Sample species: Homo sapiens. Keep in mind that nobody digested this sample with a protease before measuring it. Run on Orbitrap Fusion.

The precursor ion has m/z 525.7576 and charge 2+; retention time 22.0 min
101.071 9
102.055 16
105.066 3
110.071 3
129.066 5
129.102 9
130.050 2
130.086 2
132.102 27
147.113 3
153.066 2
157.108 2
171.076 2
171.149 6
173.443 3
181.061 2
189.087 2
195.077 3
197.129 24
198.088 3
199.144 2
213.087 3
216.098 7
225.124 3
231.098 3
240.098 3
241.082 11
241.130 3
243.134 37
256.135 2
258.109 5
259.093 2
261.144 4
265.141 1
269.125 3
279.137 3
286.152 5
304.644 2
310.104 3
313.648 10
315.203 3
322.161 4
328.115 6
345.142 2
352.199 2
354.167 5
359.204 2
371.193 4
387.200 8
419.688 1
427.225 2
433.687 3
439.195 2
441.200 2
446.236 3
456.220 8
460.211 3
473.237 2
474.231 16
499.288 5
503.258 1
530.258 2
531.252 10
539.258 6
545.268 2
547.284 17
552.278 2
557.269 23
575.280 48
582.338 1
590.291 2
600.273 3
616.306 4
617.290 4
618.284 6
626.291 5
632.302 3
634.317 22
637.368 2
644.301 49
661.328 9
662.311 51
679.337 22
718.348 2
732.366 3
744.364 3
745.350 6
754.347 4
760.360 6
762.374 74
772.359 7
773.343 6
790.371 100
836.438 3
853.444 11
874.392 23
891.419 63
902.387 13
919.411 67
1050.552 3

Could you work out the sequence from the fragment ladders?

Precursor m/z 525.7576 at 2+ works out to 1049.501 Da neutral mass.

Stepping through the b ions from the N-terminus, beginning from a proton (1.007):
b2 286.152: +285.145 = maybe E + R, or V + W; order not shown
b3 387.200: +101.048 = T
b4 474.231: +87.031 = S
b5 575.280: +101.049 = T
b6 662.311: +87.031 = S
b7 790.371: +128.060 = Q
b8 919.411: +129.040 = E
What is left from the last b ion to MH+ less water: 113.09 = L/I

Combined: [gap 285.145]TSTSQEL. These steps give only the mass of each gap. Any L could be I.

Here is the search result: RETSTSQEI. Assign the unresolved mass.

285.145: RE, 285.144 by calculation
Whole peptide: calculated 1049.499 Da, measured 1049.501.

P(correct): 99%
Fragment matches:
b7: 790.371
a7: 762.374
b8: 919.411
a8: 891.419
b6: 662.311
b6-18: 644.301
b5: 575.280
y2-18: 243.134
y1: 132.102
b5-18: 557.269
a6: 634.317
a5: 547.284
imm. E: 102.055
b4: 474.231
b8-17: 902.387
imm. Q: 101.071
b4-18: 456.220
b3: 387.200
int. SQ: 216.098
b7-18: 772.359
b7-17: 773.343
int. QE: 258.109
b2: 286.152
y3-18: 371.193
y2: 261.144
a4: 446.236
b5-18^2+: 279.137
b2-17: 269.125
int. SQ-18: 198.088
b8^2+: 460.211
int. ET-18: 213.087
int. ET: 231.098
int. QE-18: 240.098
a3: 359.204
int. TS: 189.087
int. TS-18: 171.076
int. SQE: 345.142
Likely co-fragmented peptide: ATEHIPSPAK [z=2] - y1 147.113, y3 315.203, b4 439.195, y5 499.288, b5 552.278